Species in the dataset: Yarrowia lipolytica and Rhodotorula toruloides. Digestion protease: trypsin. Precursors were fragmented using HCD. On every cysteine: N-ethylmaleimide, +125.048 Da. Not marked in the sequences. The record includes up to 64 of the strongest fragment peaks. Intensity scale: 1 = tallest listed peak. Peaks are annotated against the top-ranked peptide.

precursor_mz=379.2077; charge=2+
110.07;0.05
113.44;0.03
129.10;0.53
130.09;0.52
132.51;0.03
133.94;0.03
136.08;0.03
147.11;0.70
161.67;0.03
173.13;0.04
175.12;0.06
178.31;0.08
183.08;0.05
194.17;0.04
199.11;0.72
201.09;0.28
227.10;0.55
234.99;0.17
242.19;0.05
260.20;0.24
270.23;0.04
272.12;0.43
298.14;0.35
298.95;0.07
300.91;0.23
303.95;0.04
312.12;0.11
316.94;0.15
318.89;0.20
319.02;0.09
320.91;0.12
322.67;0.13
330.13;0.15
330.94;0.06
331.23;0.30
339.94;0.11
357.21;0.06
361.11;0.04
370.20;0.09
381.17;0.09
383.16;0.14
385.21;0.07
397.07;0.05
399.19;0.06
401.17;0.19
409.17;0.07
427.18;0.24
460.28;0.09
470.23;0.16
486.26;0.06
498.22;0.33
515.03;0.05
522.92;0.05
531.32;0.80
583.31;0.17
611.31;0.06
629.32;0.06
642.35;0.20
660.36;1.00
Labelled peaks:
147.11	y1
260.20	y2
331.23	y3
460.28	y4
531.32	y5
660.36	y6
227.10	b2
298.14	b3
427.18	b4
498.22	b5
129.10	y1-H2O
130.09	y1-NH3
242.19	y2-H2O
642.35	y6-H2O
409.17	b4-H2O
199.11	a2
399.19	a4
370.20	prec-H2O 2+
183.08	internal-EA-H2O
201.09	internal-EA
272.12	internal-AEA
312.12	internal-EAE-H2O
330.13	internal-EAE
385.21	internal-AEAI
401.17	internal-EAEA
Candidate: PEAEAIK
Est. probability: 0.50
Not ruled out: PEAEALK (0.50)
I/L variants: identical fragment masses.
Measured neutral mass: 756.401 Da